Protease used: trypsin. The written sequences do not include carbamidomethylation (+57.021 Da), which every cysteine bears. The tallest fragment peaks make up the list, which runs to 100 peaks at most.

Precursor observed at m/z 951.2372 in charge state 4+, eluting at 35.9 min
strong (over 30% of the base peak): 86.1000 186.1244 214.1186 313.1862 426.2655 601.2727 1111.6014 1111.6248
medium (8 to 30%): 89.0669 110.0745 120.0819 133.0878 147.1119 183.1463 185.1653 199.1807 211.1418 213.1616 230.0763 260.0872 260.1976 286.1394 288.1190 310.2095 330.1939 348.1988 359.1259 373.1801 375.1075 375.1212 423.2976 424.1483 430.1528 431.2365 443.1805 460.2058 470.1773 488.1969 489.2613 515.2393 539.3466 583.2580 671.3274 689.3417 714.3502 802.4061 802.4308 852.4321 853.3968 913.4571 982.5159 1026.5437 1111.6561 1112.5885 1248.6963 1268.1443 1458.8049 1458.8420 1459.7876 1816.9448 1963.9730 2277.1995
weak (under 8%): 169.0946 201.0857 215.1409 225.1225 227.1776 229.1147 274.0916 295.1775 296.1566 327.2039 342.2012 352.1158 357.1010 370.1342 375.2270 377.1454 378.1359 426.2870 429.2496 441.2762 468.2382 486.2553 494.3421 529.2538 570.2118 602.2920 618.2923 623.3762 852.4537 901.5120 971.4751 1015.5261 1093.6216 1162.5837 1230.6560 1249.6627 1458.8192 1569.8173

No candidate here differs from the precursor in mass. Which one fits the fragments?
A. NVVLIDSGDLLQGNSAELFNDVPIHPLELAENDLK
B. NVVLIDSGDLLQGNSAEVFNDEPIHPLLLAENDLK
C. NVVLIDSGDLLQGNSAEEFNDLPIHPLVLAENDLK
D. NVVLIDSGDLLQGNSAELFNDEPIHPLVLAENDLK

Candidate D: NVVLIDSGDLLQGNSAELFNDEPIHPLVLAENDLK. Count of matched b and y ions: 16 for A, 14 for B, 18 for C and 20 for D.

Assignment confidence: high, 99%
Peaks accounted for: y1+ (147.1119), y2+ (260.1976), y3+ (375.2270), y4+ (489.2613), y6+ (689.3417), y7+ (802.4308), y8+ (901.5120), y10+ (1111.6248), y11+ (1248.6963), y13+ (1458.8420), y16+ (1816.9448), y17++ (982.5159), y20+ (2277.1995), y23++ (1268.1443), b2+ (214.1186), b3+ (313.1862), b4+ (426.2655), b5+ (539.3466), b9+ (913.4571), b10+ (1026.5437), y5-NH3+ (601.2727), y6-H2O+ (671.3274), y10-H2O+ (1093.6216), b3-H2O+ (295.1775), b3-NH3+ (296.1566), b12-H2O+ (1249.6627), a2+ (186.1244), VL-CO internal (185.1653), LI-CO internal (199.1807), AE internal (201.0857), VL internal (213.1616), LI internal (227.1776), ND internal (230.0763), DSG internal (260.0872), GDL internal (286.1394), SAE internal (288.1190), LID internal (342.2012), FND internal (377.1454), PLVL internal (423.2976), PLVLAE internal (623.3762), imm. F (120.0819)